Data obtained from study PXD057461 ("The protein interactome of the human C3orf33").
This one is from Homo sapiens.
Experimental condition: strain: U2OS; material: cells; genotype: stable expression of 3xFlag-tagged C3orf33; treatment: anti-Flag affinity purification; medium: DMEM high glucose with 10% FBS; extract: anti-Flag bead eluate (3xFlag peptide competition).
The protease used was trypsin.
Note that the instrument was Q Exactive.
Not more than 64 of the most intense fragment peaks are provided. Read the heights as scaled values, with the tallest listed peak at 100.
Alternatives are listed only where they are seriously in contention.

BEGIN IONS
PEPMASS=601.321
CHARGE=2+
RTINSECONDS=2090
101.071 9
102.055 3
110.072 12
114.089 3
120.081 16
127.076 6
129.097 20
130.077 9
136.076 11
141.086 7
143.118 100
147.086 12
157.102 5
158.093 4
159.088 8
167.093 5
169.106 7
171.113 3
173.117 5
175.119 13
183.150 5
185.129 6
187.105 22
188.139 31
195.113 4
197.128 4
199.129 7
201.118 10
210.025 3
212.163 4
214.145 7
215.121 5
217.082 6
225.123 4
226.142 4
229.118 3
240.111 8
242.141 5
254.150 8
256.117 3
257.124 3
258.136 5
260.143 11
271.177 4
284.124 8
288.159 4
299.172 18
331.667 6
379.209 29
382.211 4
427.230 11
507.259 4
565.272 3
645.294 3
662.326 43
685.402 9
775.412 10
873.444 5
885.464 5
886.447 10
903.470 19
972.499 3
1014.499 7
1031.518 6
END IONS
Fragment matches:
* 101.071 = immonium Q
* 120.081 = immonium F
* 143.118 = a1+
* 158.093 = y1-NH3+
* 171.113 = b1+
* 175.119 = y1+
* 257.124 = internal-QQ
* 271.177 = a2+
* 284.124 = internal-PAD
* 299.172 = b2+
* 331.667 = y6++
* 379.209 = y3+
* 427.230 = b3+
* 507.259 = y9-H2O++
* 565.272 = y5+
* 645.294 = y6-NH3+
* 662.326 = y6+
* 775.412 = y7+
* 885.464 = y8-H2O+
* 886.447 = y8-NH3+
* 903.470 = y8+
* 1014.499 = y9-NH3+
* 1031.518 = y9+
Proposed sequence: [Carbamidomethyl]-LQQLPADFGR (confidence 85%)
Share of listed intensity explained: 53%
Backbone bonds with an ion: 7 of 9
Stretches of unproven order: A6-D7, F8-G9